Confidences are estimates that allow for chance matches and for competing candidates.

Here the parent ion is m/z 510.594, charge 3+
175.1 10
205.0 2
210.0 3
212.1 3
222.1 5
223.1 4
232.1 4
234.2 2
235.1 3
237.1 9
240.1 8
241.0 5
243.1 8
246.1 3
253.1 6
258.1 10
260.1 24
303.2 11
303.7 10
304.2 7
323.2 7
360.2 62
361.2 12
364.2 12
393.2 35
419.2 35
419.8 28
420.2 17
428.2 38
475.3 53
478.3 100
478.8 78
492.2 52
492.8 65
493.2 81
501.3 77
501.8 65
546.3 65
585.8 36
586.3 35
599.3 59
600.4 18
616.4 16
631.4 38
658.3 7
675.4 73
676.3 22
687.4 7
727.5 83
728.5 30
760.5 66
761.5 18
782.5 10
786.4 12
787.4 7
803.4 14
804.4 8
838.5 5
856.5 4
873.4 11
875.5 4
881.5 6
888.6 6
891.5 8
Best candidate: LREAEKQEADGQR [very strong, 99%]
PTMs: none
Molecular formula: C61H104N22O24
Intensity explained: 44%
Cleavages seen: 8 of 12
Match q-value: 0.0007
Organism: Acidithiobacillus caldus
Order not fixed by the main ion series: L1-E5
Ion assignments:
* 175.1 = y1
* 253.1 = b2-NH3
* 303.2 = y2
* 360.2 = y3
* 361.2 = y3 M+1
* 364.2 = b6++
* 428.2 = b7++
* 475.3 = y4
* 493.2 = b8++
* 546.3 = y5
* 585.8 = b10++
* 599.3 = b5
* 600.4 = b5 M+1
* 658.3 = y6-NH3
* 675.4 = y6
* 676.3 = y6 M+1
* 727.5 = b6
* 728.5 = b6 M+1
* 786.4 = y7-NH3
* 787.4 = y7-NH3 M+1
* 803.4 = y7
* 804.4 = y7 M+1

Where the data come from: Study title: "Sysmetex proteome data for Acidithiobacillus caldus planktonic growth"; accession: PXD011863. Material from Acidithiobacillus caldus was analysed. Sample conditions: material: planktonic cells. Protease: trypsin. For these measurements the instrument was LTQ Orbitrap Elite. Fragments were measured at unit resolution, so match them within 0.5 m/z.